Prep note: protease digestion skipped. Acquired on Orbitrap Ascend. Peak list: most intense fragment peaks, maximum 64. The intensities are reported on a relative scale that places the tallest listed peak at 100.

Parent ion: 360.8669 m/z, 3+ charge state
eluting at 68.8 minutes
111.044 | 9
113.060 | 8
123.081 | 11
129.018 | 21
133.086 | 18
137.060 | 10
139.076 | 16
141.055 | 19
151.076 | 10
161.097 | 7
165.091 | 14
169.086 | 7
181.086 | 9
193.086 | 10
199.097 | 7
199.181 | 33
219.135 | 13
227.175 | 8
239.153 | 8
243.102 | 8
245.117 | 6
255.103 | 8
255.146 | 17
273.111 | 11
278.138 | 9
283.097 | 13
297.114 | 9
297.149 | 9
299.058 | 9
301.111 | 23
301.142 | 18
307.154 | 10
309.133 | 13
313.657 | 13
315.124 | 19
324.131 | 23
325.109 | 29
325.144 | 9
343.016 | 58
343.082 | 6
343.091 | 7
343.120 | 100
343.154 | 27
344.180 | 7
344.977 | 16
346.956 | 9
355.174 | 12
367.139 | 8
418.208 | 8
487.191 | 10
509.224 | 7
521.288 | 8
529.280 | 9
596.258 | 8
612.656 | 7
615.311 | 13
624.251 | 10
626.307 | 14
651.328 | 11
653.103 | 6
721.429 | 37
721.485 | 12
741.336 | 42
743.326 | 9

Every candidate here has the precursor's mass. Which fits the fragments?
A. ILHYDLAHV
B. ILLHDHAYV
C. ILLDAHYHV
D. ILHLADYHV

Answer C: ILLDAHYHV.

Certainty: 99%
Peak assignments: 199.181 a2, 227.175 b2, 255.146 y2, 278.138 y4(2+), 313.657 y5(2+), 418.208 y3, 626.307 y5, 741.336 y6